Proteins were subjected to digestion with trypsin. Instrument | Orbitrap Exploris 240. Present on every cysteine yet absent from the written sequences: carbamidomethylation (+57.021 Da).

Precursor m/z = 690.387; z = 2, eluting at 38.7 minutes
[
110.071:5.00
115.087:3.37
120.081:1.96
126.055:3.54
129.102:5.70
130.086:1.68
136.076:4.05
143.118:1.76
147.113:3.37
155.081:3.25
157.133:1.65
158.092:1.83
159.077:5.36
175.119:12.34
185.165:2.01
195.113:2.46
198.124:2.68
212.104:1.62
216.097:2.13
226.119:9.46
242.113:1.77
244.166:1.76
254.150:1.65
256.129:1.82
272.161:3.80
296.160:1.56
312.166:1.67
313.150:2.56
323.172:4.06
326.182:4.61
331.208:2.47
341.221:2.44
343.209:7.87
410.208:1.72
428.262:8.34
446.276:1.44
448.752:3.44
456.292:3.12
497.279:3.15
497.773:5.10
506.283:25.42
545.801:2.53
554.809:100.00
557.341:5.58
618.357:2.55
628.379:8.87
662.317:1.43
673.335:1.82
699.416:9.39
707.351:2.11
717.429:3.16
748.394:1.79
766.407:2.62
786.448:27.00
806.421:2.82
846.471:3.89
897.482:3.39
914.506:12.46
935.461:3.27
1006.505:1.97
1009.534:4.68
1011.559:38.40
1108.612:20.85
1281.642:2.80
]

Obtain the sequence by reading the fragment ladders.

The neutral mass calculated from the precursor m/z 690.387 and charge 2+ is 1378.759 Da.

Take water plus a proton (19.018) as the start and read the y series from the C-terminus:
y1 175.119: +156.101 = R
y3 343.209: +168.090 = tentatively A + P, order unknown
y4 456.292: +113.083 = L/I
y5 557.341: +101.049 = T
y6 628.379: +71.038 = A
y7 699.416: +71.037 = A
y8 786.448: +87.032 = S
y9 914.506: +128.058 = Q
y10 1011.559: +97.053 = P
y11 1108.612: +97.053 = P
From the last y ion to the intact peptide (MH+): 271.15 = a gap (residues unknown)

b series | from N-terminus | start H+ (1.007):
b2 159.077: +158.070 = tentatively A + S, or G + T, order unknown
b3 272.161: +113.084 = L/I

These singly charged ions give only part of the sequence: [gap 158.070]LPPQSAATL[gap 168.090]R. L = Leu or Ile.

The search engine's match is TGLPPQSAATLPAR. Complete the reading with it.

- TG: calculated 158.069, observed 158.070
- PA: calculated 168.090, observed 168.090
Whole peptide: calculated 1378.757 Da, measured 1378.759.

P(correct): 0.99
Annotated peaks: 175.119 [y1]; 343.209 [y3]; 456.292 [y4]; 557.341 [y5]; 628.379 [y6]; 699.416 [y7]; 786.448 [y8]; 914.506 [y9]; 1011.559 [y10]; 506.283 [y10++]; 1108.612 [y11]; 554.809 [y11++]; 159.077 [b2]; 272.161 [b3]; 158.092 [y1-NH3]; 326.182 [y3-NH3]; 897.482 [y9-NH3]; 448.752 [y9-H2O++]; 497.279 [y10-H2O++]; 497.773 [y10-NH3++]; 545.801 [y11-H2O++]; 254.150 [b3-H2O]; 244.166 [a3]; 195.113 [int(PP)]; 198.124 [int(PQ-CO)]; 216.097 [int(QS)]; 226.119 [int(PQ)]; 313.150 [int(PQS)]; 323.172 [int(PPQ)]